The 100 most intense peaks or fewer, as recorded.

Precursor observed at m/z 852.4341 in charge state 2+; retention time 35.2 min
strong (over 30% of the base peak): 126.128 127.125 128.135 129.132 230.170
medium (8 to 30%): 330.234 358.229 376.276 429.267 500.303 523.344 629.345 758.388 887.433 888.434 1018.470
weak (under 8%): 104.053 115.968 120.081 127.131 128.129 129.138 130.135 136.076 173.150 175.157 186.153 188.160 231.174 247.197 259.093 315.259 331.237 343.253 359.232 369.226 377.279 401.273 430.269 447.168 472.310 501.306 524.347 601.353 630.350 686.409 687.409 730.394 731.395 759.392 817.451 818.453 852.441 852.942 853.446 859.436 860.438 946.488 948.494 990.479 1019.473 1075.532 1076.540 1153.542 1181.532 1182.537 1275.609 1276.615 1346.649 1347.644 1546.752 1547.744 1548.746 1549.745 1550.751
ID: [+229.1629]-QAAEEEMYFK[+229.1629]
Conf.: very strong, 99%
Other possibilities: -
Mods: a TMT 6/10/11-plex tag on the N-terminus and a TMT 6/10/11-plex tag on K10 | Precursor error: -6.2 ppm | Explained intensity: 93% | Species: Danio rerio | Measured neutral mass: 1702.854 Da
Fragment matches: imm. M at 104.053; imm. F at 120.081; reporter at 126.128; reporter at 127.125; reporter at 127.131; reporter at 128.129; reporter at 128.135; reporter at 129.132; reporter at 129.138; reporter at 130.135; imm. Y at 136.076; tag ion at 230.170; tag ion isotope at 231.174; int(EE) at 259.093; a1 at 330.234; a1 isotope at 331.237; b1 at 358.229; b1 isotope at 359.232; y1 at 376.276; y1 isotope at 377.279; a2 at 401.273; b2 at 429.267; b2 isotope at 430.269; a3 at 472.310; b3 at 500.303; b3 isotope at 501.306; y2 at 523.344; y2 isotope at 524.347; a4 at 601.353; b4 at 629.345; b4 isotope at 630.350; y3 at 686.409; y3 isotope at 687.409; a5 at 730.394; a5 isotope at 731.395; b5 at 758.388; b5 isotope at 759.392; y4 at 817.451; y4 isotope at 818.453; precursor²⁺ at 852.441; precursor²⁺ isotope at 852.942; precursor²⁺ 2nd isotope at 853.446; a6 at 859.436; a6 isotope at 860.438; b6 at 887.433; b6 isotope at 888.434; y5 at 946.488; a7 at 990.479; b7 at 1018.470; b7 isotope at 1019.473; y6 at 1075.532; y6 isotope at 1076.540; a8 at 1153.542; b8 at 1181.532; b8 isotope at 1182.537; y8 at 1275.609; y9 at 1346.649; y9 isotope at 1347.644

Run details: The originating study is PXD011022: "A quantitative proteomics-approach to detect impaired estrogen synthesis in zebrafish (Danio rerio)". The origin of the sample is Danio rerio. The protease used was trypsin. Tandem mass spectra were obtained on Q Exactive.